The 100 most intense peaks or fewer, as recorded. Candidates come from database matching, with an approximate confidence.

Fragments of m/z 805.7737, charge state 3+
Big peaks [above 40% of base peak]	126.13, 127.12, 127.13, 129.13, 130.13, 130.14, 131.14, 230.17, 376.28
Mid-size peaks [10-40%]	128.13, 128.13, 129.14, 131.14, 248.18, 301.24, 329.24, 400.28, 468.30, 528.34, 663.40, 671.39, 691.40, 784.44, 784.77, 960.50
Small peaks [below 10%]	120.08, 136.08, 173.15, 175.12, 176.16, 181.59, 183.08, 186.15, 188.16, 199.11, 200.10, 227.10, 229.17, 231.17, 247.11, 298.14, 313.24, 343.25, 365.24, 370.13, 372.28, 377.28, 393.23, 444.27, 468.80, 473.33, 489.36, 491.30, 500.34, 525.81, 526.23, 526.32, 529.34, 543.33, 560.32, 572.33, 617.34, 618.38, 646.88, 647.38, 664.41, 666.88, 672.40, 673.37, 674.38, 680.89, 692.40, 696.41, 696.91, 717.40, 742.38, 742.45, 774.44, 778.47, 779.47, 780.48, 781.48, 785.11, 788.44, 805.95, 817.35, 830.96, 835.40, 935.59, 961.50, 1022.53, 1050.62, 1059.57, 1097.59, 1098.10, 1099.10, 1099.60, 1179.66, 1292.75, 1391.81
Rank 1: [+229.1629]-VAQYM[+15.9949]ADVLEDSK[+229.1629]DK[+229.1629]
Conf.: very strong, 99%
Modifications: a TMT 6/10/11-plex tag on the N-terminus, oxidation on M5, a TMT 6/10/11-plex tag on K13 and a TMT 6/10/11-plex tag on K15
Molecular formula: C97[13C]12H178N21[15N]3O34S
Theoretical neutral mass: 2414.2972 Da
Species: Rattus norvegicus
Residues whose order the peaks leave open: M5-D7, S12-K13
Assigned peaks: 126.13: reporter ion; 127.12: reporter ion; 127.13: reporter ion; 128.13: reporter ion; 128.13: reporter ion; 129.13: reporter ion; 129.14: reporter ion; 130.13: reporter ion; 130.14: reporter ion; 131.14: reporter ion; 131.14: reporter ion; 136.08: Y immonium; 230.17: cleaved tag; 231.17: cleaved tag M+1; 301.24: a1; 329.24: b1; 372.28: a2; 376.28: y1; 377.28: y1 M+1; 400.28: b2; 468.30: y4++; 468.80: y4++ M+1; 491.30: y2; 500.34: a3; 525.81: y5++; 526.32: y5++ M+1; 528.34: b3; 529.34: b3 M+1; 560.32: int(DSK[+229.1629]); 646.88: y7++; 647.38: y7++ M+1; 663.40: a4; 664.41: a4 M+1; 691.40: b4; 692.40: b4 M+1; 696.41: y8++; 696.91: y8++ M+1; 774.44: b5-CH4SO; 784.44: p-CH4SO+++; 784.77: p-CH4SO+++ M+1; 785.11: p-CH4SO+++ M+2; 935.59: y4; 960.50: b7-CH4SO; 961.50: b7-CH4SO M+1; 1050.62: y5; 1059.57: b8-CH4SO; 1179.66: y6; 1292.75: y7; 1391.81: y8

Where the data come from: Derived from Rattus norvegicus. Sample conditions: material: whole brain. Proteolytic enzyme: trypsin. Mass spectrometer: Orbitrap Fusion. Fragmentation method: HCD.